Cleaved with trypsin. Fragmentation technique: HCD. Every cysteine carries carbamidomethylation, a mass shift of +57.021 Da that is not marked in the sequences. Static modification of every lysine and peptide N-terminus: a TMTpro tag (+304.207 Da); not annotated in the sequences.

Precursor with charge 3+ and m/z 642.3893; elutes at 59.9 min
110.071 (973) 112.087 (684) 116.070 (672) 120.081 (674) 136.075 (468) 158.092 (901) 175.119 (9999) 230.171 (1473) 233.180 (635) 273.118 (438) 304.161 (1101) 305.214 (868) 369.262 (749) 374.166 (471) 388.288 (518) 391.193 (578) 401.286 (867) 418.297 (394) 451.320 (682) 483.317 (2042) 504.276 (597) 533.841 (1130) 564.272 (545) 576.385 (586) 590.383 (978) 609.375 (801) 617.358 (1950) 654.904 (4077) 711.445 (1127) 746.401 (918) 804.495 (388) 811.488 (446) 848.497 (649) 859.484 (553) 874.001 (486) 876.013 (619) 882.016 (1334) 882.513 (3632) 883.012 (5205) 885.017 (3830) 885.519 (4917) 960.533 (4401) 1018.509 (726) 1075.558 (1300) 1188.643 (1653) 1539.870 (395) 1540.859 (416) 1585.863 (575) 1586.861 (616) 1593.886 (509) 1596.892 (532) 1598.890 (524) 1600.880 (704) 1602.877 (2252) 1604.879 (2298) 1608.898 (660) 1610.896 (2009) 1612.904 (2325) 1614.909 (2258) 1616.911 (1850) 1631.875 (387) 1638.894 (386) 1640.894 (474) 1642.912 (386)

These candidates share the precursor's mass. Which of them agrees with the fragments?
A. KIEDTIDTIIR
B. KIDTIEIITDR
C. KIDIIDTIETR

B

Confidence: 0.99
Ions assigned: 175.12 = y1, 391.19 = y3, 504.28 = y4, 617.36 = y5, 746.40 = y6, 859.48 = y7, 960.53 = y8, 1075.56 = y9, 1188.64 = y10, 369.26 = b1++, 483.32 = b3++, 533.84 = b4++, 590.38 = b5++, 654.90 = b6++, 711.45 = b7++, 158.09 = y1-NH3, 273.12 = y2-NH3, 374.17 = y3-NH3, 112.09 = imm R-NH3, 305.21 = tag ion